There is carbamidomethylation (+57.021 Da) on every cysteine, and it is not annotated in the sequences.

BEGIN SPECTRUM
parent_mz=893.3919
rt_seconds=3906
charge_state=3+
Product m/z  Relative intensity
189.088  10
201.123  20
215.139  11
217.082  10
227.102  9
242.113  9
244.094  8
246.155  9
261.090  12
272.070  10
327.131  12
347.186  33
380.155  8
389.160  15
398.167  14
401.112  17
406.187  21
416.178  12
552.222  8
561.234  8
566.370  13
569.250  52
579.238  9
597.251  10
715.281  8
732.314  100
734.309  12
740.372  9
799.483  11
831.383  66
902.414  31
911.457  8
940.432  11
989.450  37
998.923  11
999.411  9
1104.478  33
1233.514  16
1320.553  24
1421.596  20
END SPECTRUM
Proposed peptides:
1) SSSTAYMELSSLTSEDSAVYYCAR	99%
Calculated monoisotopic mass: 2677.1524 Da | Order not fixed by the main ion series: S1-Y6, M7-L12, A23-R24
Identified fragments: y2 +AR at 246.16 | y3 +C at 406.19 | y4 +Y at 569.25 | y5 +Y at 732.31 | y6 +V at 831.38 | y7 +A at 902.41 | y8 +S at 989.45 | y9 +D at 1104.48 | y10 +E at 1233.51 | y11 +S at 1320.55 | y12 +T at 1421.60 | b6 at 597.25 | y3-NH3 at 389.16 | y4-NH3 at 552.22 | y5-NH3 at 715.28 | b3-H2O at 244.09 | b5-H2O at 416.18 | b6-H2O at 579.24 | internal ST at 189.09 | internal LS at 201.12 | internal LT at 215.14 | internal SE at 217.08 | internal ME at 261.09 | internal YY at 327.13

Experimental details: Peptides were generated by digestion with trypsin. Instrument: Q Exactive (fragmentation by HCD).